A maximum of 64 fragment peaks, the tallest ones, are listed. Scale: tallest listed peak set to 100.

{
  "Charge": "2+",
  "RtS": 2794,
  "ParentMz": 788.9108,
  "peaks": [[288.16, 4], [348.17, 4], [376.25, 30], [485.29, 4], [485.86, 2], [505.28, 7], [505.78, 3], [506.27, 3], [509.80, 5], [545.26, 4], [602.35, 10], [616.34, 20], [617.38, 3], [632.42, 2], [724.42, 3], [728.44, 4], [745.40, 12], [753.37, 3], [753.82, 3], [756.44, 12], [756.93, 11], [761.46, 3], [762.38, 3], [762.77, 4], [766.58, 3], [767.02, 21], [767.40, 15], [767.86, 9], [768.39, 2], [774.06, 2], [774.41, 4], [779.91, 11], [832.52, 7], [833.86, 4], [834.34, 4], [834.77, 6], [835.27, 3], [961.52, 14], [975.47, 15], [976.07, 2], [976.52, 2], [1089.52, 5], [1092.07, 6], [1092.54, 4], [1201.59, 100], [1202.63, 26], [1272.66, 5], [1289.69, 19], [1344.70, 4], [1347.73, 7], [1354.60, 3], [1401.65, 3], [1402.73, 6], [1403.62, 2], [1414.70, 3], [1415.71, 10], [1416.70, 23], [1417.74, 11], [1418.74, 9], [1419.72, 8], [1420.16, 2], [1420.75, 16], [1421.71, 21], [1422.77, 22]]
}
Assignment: (+304.21)-APETEEGAAELR 0.99
Modifications: a TMTpro tag on the N-terminus; Precursor error: +0.3 ppm; Bonds covered: 7 of 11; Taxon: Macaca mulatta; Precursor neutral mass: 1575.807 Da; Order not fixed by the main ion series: P2-E3, T4-E5, G7-A8, A9-E10
What each peak is: y(11) 1201.59, b(1) 376.25, y(11) 13C 1202.63, y(6) 616.34, b(10) 1289.69, y(9) 975.47, b(6) 961.52, y(7) 745.40, precursor-H2O 2+ 779.91, b(3) 602.35, b(5) 832.52, b(11) 1402.73, b(8) 1089.52, y(7)-NH3 728.44, y(2) 288.16, y(6) 13C 617.38, b(11) 13C 1403.62

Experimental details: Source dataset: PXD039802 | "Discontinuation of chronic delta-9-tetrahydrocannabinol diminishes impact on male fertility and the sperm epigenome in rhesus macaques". The origin of the sample is Macaca mulatta. Sample conditions: run type: fraction series; material: seminal fluid; mixed conditions: pre-THC, moderate THC, heavy THC and post-discontinuation samples plus pooled reference. Peptides were generated by digestion with trypsin. The instrument was Orbitrap Fusion. Fragments were measured at unit resolution, so match them within 0.5 m/z.